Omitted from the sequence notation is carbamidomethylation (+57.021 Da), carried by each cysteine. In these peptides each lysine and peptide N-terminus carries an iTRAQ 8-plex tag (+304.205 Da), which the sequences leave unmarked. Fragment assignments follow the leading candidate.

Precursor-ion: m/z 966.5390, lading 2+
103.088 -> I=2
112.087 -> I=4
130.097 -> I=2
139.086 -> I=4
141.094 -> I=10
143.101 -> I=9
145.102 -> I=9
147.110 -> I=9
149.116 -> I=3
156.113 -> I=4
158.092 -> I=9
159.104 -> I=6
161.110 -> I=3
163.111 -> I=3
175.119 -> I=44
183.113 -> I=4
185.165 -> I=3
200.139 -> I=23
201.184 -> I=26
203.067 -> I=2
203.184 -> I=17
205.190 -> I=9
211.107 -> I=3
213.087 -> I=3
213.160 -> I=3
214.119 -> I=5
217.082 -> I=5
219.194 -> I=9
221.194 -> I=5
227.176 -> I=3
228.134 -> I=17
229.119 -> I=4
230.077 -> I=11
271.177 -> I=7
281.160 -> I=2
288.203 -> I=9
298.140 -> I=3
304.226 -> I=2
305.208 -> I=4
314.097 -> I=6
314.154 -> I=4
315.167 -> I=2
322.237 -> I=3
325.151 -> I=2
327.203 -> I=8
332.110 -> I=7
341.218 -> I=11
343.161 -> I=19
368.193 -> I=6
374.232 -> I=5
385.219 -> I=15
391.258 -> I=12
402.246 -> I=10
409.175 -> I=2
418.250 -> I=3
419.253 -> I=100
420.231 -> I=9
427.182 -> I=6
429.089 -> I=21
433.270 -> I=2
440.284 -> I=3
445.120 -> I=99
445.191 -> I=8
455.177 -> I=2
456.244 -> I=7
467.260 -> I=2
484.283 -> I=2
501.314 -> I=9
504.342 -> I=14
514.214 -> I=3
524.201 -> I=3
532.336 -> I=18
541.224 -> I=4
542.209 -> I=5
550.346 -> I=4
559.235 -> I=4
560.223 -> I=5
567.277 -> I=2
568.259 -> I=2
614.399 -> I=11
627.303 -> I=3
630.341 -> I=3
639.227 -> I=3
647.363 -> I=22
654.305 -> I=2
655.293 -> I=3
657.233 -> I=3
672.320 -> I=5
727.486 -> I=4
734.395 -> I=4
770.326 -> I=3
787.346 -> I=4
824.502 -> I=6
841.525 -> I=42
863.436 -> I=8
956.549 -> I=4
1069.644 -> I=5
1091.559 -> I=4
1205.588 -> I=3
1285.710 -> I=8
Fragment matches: y1+ at 175.119 | y2+ at 288.203 | y3+ at 402.246 | y4+ at 501.314 | y5+ at 614.399 | y6+ at 727.486 | y7+ at 841.525 | y8+ at 956.549 | y9+ at 1069.644 | y11+ at 1285.710 | b1+ at 419.253 | b2+ at 532.336 | b3+ at 647.363 | b4+ at 734.395 | b5+ at 863.436 | b7+ at 1091.559 | b8+ at 1205.588 | y1-NH3+ at 158.092 | y2-NH3+ at 271.177 | y3-NH3+ at 385.219 | y4-NH3+ at 484.283 | y7-NH3+ at 824.502 | b3-NH3+ at 630.341 | a1+ at 391.258 | a2+ at 504.342 | internal LV-CO at 185.165 | internal NI-CO at 200.139 | internal N[Deamidated]S at 203.067 | internal LV at 213.160 | internal VN at 214.119 | internal SE at 217.082 | internal IL at 227.176 | internal NI at 228.134 | internal LN[Deamidated] at 229.119 | internal DN at 230.077 | internal N[Deamidated]SE-H2O at 314.097 | internal LVN at 327.203 | internal N[Deamidated]SE at 332.110 | internal NIL at 341.218 | internal IDN at 343.161 | internal NILV at 440.284 | internal LN[Deamidated]SE at 445.191 | internal IDNI at 456.244 | Imm-R-NH3 at 112.087 | cleaved tag at 305.208
Suggested sequence: NLN[Deamidated]SEIDNILVNLR [confident]
Calculated monoisotopic mass: 1931.0631 Da
Explained intensity: 58%
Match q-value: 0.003
Measured neutral mass: 1931.063 Da

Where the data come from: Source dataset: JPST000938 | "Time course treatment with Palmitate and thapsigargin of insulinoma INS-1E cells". Species sampled: Rattus rattus. Recorded for this sample: material: INS-1E insulinoma cells; strain: INS-1E. Enzyme: trypsin. The fragmentation method was HCD, and the measurements were made on LTQ Orbitrap Velos.